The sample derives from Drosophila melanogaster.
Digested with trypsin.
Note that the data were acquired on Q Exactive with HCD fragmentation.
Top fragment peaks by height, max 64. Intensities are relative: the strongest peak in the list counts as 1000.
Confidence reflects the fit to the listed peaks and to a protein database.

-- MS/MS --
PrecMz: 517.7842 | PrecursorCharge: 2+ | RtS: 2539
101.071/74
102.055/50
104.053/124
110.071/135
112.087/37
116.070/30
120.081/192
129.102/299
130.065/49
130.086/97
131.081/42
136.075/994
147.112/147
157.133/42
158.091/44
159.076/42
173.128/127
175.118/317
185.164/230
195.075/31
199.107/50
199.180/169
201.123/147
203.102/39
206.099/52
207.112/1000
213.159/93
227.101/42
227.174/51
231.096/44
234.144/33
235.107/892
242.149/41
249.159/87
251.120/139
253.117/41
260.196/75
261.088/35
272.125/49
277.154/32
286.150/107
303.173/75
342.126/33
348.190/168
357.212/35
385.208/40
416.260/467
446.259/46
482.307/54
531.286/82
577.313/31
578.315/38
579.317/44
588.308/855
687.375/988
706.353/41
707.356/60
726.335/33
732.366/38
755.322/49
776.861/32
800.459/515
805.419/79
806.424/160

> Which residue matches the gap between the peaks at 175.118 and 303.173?
Gap 128.055: glutamine (Q), residue mass 128.059.

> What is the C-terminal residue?
Arginine (R).

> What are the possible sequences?
AYIVGDIQR
Est. probability: 0.99

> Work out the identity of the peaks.
101.071 → immonium Q
112.087 → immonium R-NH3
136.075 → immonium Y
158.091 → y1-NH3
175.118 → y1
185.164 → internal-IV-CO
207.112 → a2
213.159 → internal-IV
235.107 → b2
242.149 → internal-IQ
249.159 → internal-YI-CO
272.125 → internal-VGD
277.154 → internal-YI
286.150 → y2-NH3
303.173 → y2
348.190 → b3
385.208 → internal-IVGD
416.260 → y3
531.286 → y4
588.308 → y5
687.375 → y6
800.459 → y7

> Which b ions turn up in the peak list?
b2 and b3.

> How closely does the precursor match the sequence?
The calculated m/z equals 517.7851; accordingly, the error equals -1.7 ppm.

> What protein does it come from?
Putative inorganic phosphate cotransporter (Dmel\CG2003, Q9V9S4), residues 223 to 231; it is shared, with other genes numbering 1.

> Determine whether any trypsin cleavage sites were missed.
Missed sites: 0.